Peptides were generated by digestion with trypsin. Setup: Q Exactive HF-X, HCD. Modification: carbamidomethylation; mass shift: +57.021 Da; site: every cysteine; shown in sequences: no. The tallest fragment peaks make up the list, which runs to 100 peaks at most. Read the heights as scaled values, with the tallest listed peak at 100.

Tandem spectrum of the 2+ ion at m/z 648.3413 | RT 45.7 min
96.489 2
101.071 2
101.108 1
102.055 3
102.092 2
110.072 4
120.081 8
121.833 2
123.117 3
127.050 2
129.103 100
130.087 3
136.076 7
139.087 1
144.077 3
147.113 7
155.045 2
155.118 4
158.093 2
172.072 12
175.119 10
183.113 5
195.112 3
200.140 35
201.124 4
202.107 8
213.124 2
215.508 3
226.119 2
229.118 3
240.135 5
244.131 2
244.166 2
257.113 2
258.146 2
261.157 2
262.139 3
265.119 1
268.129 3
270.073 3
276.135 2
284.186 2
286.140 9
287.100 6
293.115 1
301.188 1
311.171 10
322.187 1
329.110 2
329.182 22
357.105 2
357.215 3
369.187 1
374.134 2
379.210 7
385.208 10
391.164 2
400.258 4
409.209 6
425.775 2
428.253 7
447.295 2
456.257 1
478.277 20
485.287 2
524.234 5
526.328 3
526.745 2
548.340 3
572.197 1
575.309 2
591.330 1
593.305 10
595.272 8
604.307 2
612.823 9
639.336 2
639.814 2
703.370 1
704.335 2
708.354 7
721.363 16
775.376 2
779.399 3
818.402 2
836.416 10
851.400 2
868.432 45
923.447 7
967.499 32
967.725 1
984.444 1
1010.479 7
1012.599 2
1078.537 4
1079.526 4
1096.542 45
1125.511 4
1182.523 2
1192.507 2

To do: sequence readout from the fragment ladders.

The precursor appears at m/z 648.3413 with charge 2+; its neutral mass is 1294.668 Da.

In the y series, reading runs from the C-terminus and begins at water plus a proton (19.018):
y1 175.119: +156.101 = R
y2 322.187: +147.068 = F
y3 379.210: +57.023 = G
y4 478.277: +99.067 = V
y5 593.305: +115.028 = D
y6 721.363: +128.058 = Q
y7 868.432: +147.069 = F
y8 967.499: +99.067 = V
y9 1096.542: +129.043 = E
From the last y ion up to MH+: 199.13 = a gap that could be A + K

Series: b; read from: N-terminus; start: a proton (1.007):
b2 200.140: +199.133 = a gap that could be A + K
b3 329.182: +129.042 = E
b4 428.253: +99.071 = V
b? 818.402: +390.149 = an unassigned stretch

These singly charged ions give only part of the sequence: <199.133>EVFQDVGFR.

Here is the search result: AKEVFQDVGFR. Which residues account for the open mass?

Gap 199.133 -> AK (199.132)
The whole peptide comes to 1294.667 Da, against 1294.668 measured.

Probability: 99%
Annotated peaks: 101.071 -> immonium Q, 101.108 -> immonium K, 102.055 -> immonium E, 120.081 -> immonium F, 158.093 -> y1-NH3, 175.119 -> y1, 183.113 -> b2-NH3, 200.140 -> b2, 201.124 -> internal-EV-CO, 229.118 -> internal-EV, 240.135 -> internal-KE-H2O, 258.146 -> internal-KE, 276.135 -> internal-FQ, 301.188 -> a3, 311.171 -> b3-H2O, 322.187 -> y2, 329.182 -> b3, 357.215 -> internal-KEV, 379.210 -> y3, 391.164 -> internal-FQD, 400.258 -> a4, 428.253 -> b4, 478.277 -> y4, 593.305 -> y5, 604.307 -> y10-NH3 2+, 612.823 -> y10 2+, 639.336 -> parent-H2O 2+, 704.335 -> y6-NH3, 721.363 -> y6, 818.402 -> b7, 851.400 -> y7-NH3, 868.432 -> y7, 967.499 -> y8, 1078.537 -> y9-H2O, 1079.526 -> y9-NH3, 1096.542 -> y9